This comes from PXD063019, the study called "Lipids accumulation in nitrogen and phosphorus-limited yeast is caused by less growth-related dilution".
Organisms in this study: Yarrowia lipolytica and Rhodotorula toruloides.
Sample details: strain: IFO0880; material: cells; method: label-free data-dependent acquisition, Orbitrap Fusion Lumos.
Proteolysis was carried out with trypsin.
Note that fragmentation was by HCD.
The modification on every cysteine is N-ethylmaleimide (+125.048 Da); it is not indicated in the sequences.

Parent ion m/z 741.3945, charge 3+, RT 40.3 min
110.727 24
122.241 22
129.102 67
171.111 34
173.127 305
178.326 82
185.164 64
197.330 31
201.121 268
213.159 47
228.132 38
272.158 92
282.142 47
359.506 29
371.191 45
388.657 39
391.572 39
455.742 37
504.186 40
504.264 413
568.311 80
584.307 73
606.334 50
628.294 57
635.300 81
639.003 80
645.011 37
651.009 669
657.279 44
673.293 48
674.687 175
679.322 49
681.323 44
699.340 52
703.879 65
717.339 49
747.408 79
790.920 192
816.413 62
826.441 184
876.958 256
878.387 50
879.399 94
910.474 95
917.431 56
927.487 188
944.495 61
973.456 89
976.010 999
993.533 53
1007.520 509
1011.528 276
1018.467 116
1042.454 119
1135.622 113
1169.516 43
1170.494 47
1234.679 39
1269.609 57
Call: SLAPTTASSTAVKPPASAPQSPR
Confidence: 0.99
Bond coverage: 14 of 22
Protein: Vacuolar protein sorting-associated protein 51 homolog (AAT19DRAFT_12479, A0A2T0AGC1)
Residues: 162-184
Measured neutral mass: 2221.162 Da
Termini: one end was not made by the enzyme
Interpreted peaks:
mz,ion
171.11,internal AV
173.13,a2
201.12,b2
272.16,b3
371.19,internal APTT
455.74,y9(2+)
504.26,y10(2+)
568.31,y11(2+)
584.31,y5
651.01,y20(3+)
674.69,y21(3+)
703.88,y14(2+)
747.41,y15(2+)
790.92,y16(2+)
816.41,b9
826.44,y17(2+)
876.96,y18(2+)
910.47,y9
927.49,y19(2+)
976.01,b21(2+)
1007.52,y10
1011.53,y21(2+)
1135.62,y11
1234.68,y12